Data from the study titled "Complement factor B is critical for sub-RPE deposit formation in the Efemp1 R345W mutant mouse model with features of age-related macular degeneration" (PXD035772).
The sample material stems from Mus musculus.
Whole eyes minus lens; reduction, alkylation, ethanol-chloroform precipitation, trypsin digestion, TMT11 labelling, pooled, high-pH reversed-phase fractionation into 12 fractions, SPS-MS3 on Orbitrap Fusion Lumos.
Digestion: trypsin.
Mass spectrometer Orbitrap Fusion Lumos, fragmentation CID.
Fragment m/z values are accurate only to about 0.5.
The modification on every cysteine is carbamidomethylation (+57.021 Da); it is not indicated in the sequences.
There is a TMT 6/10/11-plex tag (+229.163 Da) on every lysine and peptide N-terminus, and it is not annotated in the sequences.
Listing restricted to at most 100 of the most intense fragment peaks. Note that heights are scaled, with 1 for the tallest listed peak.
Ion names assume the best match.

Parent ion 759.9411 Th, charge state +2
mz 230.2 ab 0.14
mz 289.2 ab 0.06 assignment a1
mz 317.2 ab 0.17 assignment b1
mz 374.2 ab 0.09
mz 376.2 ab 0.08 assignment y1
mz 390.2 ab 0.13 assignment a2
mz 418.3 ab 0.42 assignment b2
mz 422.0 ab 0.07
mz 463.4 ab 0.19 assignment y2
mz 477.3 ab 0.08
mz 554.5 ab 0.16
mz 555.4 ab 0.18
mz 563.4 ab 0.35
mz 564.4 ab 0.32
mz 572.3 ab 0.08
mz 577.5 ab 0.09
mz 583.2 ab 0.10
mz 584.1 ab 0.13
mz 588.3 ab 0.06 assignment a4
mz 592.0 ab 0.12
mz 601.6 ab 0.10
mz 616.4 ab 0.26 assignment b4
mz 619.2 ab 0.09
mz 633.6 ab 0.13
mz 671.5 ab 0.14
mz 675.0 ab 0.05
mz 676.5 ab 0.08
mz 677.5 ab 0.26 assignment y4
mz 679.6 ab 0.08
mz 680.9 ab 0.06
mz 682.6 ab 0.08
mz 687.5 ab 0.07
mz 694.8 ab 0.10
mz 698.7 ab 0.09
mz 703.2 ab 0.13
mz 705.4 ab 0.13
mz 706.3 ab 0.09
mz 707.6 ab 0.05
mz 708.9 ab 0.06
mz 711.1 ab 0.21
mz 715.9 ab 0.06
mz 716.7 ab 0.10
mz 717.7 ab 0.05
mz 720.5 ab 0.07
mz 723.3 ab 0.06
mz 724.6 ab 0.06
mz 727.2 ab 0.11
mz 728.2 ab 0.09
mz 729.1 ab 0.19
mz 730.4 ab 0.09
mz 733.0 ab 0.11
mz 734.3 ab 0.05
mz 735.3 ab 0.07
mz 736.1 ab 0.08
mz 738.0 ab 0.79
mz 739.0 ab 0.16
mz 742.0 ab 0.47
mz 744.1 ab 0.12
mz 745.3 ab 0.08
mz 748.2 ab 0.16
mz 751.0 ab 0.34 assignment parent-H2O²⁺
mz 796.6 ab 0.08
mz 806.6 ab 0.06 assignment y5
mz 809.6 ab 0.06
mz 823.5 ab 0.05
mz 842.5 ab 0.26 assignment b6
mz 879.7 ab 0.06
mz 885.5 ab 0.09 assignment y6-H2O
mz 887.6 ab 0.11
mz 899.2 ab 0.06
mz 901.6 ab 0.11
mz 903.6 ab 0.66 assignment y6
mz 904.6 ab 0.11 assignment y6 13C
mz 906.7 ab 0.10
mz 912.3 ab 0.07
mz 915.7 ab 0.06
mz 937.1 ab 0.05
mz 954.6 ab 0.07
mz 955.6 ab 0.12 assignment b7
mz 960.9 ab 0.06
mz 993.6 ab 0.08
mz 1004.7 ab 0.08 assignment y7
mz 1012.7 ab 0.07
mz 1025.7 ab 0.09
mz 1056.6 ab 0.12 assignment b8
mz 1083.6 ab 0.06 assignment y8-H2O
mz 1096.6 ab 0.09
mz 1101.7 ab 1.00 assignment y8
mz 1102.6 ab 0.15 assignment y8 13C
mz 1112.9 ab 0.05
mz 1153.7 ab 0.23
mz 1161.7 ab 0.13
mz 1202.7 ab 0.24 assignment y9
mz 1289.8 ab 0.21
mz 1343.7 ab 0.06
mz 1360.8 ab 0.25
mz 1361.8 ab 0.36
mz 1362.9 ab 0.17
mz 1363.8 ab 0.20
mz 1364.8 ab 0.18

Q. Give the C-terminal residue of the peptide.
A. It is lysine (K).

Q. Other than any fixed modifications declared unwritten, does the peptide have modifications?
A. No, nothing to report.

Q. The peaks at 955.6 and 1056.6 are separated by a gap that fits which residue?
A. The match is threonine (T): gap 101.0, residue mass 101.0.

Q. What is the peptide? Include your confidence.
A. STPTPELTSK
Reliability: 99%

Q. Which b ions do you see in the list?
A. b1, b2, b4, b6, b7 and b8.